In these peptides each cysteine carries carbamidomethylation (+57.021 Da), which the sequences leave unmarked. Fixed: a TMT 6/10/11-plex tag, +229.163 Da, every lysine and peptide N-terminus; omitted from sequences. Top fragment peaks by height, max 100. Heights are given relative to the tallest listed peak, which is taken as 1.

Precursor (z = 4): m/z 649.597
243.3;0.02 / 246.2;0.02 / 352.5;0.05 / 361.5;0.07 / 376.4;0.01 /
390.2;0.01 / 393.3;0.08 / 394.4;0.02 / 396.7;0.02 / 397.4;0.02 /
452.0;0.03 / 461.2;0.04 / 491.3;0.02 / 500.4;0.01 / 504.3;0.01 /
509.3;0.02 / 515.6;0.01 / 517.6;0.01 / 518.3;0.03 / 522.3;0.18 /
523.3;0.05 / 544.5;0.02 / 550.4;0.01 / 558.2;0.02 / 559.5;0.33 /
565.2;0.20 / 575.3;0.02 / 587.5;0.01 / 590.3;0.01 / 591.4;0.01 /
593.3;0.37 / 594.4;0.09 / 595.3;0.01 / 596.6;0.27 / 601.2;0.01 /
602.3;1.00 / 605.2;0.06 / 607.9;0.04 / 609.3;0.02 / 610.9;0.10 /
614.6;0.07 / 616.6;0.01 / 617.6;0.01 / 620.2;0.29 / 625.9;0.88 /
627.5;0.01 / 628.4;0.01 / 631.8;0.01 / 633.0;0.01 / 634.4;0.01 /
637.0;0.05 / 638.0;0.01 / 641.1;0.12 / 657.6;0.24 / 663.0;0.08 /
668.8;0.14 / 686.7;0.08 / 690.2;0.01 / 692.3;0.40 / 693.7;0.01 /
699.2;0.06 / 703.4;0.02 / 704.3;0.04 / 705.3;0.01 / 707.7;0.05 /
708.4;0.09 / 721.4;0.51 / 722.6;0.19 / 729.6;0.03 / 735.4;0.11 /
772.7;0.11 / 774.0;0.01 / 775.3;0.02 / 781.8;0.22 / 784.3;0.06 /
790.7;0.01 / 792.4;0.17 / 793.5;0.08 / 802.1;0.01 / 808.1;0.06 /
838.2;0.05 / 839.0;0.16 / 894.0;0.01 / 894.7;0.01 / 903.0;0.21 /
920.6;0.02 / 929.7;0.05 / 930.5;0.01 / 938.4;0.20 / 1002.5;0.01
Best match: HLEIAQGHVVTFNQAQAEFAR
Probability correct: 0.99
Intensity explained: 40%
Bonds covered: 9 of 20
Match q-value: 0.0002
Precursor neutral mass: 2594.359 Da
Order not shown by the fragments: H1-V9, T11-F12, F19-R21
Assigned peaks: 721.4 y6, 692.3 b17+++, 593.3 y5, 559.5 b13+++, 657.6 b10++, 781.8 b12++, 903.0 b14++, 938.4 b15++, 522.3 y4, 792.4 y7, 735.4 b18+++, 772.7 b12-H2O++, 594.4 y5 iso1, 393.3 y3, 523.3 y4 iso1, 607.9 b9++, 703.4 y6-H2O, 396.7 y7++, 920.6 y8, 394.4 y3 iso1

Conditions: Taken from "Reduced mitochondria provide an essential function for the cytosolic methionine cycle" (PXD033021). Sample from Paratrimastix pyriformis. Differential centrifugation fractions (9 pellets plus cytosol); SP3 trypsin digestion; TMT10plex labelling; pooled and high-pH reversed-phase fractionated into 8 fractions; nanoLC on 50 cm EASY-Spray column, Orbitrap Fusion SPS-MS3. Sample conditions: material: cells; tmt channels: differential centrifugation subcellular fractions (LOPIT). Proteolytic enzyme: trypsin. Mass spectrometer: Orbitrap Fusion. Fragmentation method: CID. Fragment m/z values are accurate only to about 0.5.